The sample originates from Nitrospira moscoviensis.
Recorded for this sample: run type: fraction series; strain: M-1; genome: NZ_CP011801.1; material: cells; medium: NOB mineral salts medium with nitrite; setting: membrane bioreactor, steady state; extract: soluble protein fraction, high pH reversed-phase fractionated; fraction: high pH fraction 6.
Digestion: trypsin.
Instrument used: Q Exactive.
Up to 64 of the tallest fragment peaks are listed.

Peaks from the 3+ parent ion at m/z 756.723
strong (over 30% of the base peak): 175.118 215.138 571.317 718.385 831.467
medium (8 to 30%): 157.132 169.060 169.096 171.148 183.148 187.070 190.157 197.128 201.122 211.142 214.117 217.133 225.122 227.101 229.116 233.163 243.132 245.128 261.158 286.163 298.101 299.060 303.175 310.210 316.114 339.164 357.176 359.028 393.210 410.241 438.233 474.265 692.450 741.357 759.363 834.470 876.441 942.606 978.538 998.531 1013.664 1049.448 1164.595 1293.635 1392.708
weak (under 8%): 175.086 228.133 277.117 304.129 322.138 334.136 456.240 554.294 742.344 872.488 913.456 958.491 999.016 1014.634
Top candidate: EINVGTYVVEGEFLFPALDR
Assignment confidence: almost certain
Calculated mass: 2267.1474 Da; Matched intensity: 73%; Cleavages seen: 13 of 19; Protein: Bifunctional protein GlmU (glmU, A0A0K2GFU2); Precursor neutral mass: 2267.147 Da; Residues the ladder does not order: E1-I2, G5-V8, A17-D19
Peak assignments:
ion	m/z
y5	571.32
y6	718.39
y1	175.12
y7	831.47
a2	215.14
y8	978.54
b3-H2O	339.16
y10	1164.60
b3	357.18
internal EG	187.07
internal PA	169.10
internal FL-CO	233.16
y4	474.27
y11	1293.64
internal FP-CO	217.13
y5++	286.16
b2-H2O	225.12
internal EGE-H2O	298.10
b8	876.44
internal VE-CO	201.12
internal VE	229.12
b2	243.13
internal FP	245.13
internal EGE	316.11
internal FL	261.16
internal EG-H2O	169.06
y12	1392.71
internal NV	214.12
b4-H2O	438.23
b7-H2O	759.36
internal GEF	334.14
b9-NH3	958.49
internal GTY	322.14
internal EF	277.12
y9++	554.29
internal GTY-H2O	304.13
b4	456.24
internal IN	228.13